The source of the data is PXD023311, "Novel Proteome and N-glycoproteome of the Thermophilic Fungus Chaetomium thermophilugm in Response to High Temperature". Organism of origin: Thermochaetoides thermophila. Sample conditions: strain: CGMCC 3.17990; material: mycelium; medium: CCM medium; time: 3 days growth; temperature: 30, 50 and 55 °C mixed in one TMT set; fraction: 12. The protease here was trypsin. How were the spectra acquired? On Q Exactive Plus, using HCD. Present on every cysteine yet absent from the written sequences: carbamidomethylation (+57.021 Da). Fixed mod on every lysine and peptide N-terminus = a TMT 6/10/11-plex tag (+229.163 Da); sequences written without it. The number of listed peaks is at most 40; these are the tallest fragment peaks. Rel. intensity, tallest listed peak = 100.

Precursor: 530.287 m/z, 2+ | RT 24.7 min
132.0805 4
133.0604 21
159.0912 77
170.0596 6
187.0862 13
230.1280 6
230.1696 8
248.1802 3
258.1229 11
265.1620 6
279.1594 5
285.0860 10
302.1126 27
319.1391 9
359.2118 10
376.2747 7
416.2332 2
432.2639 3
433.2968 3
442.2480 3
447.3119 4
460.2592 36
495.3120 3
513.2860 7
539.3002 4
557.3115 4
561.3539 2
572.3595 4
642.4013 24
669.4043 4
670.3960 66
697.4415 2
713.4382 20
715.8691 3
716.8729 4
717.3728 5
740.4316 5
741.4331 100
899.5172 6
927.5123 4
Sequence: ETPIAWN
Confidence in the match: firm
PTMs: only the fixed ones
Share of listed intensity explained: 81%
Backbone bonds with an ion: 6 of 6
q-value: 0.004
Source protein: Glucoamylase (CTHT_0002240, G0RZA2)
Neutral mass: 1058.559 Da
Peptide ends: one end was not made by the enzyme
Stretches of unproven order: none
Peak labels:
y1: 133.0604
immonium W: 159.0912
internal AW-CO: 230.1280
intact tag: 230.1696
internal AW: 258.1229
y2-NH3: 302.1126
y2: 319.1391
b1: 359.2118
a2: 432.2639
b2-H2O: 442.2480
b2: 460.2592
b3-H2O: 539.3002
b3: 557.3115
a4: 642.4013
b4: 670.3960
a5: 713.4382
b5: 741.4331
a6: 899.5172
b6: 927.5123